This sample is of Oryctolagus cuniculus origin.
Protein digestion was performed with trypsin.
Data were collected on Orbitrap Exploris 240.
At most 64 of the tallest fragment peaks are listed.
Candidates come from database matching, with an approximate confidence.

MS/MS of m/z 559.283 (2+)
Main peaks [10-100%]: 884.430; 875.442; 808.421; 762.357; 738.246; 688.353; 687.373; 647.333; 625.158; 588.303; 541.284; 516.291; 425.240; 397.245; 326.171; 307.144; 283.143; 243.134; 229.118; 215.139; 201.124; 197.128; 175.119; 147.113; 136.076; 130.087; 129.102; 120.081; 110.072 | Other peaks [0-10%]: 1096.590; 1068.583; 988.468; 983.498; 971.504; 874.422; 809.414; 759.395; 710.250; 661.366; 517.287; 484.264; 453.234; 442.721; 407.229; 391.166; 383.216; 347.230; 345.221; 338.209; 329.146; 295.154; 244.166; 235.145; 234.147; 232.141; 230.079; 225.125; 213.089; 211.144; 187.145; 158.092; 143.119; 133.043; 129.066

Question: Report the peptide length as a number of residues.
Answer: It has 10 residues.

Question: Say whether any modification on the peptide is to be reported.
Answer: No modifications to list.

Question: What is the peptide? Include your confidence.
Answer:
* ELLDMGNIGR 0.90

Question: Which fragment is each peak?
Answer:
* 158.092 = y1-NH3
* 175.119 = y1
* 215.139 = a2
* 225.125 = b2-H2O
* 232.141 = y2
* 243.134 = b2
* 338.209 = b3-H2O
* 345.221 = y3
* 453.234 = b4-H2O
* 516.291 = y5
* 647.333 = y6
* 762.357 = y7
* 875.442 = y8
* 971.504 = y9-NH3

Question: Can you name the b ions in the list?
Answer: b2.

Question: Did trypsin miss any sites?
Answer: The peptide contains none.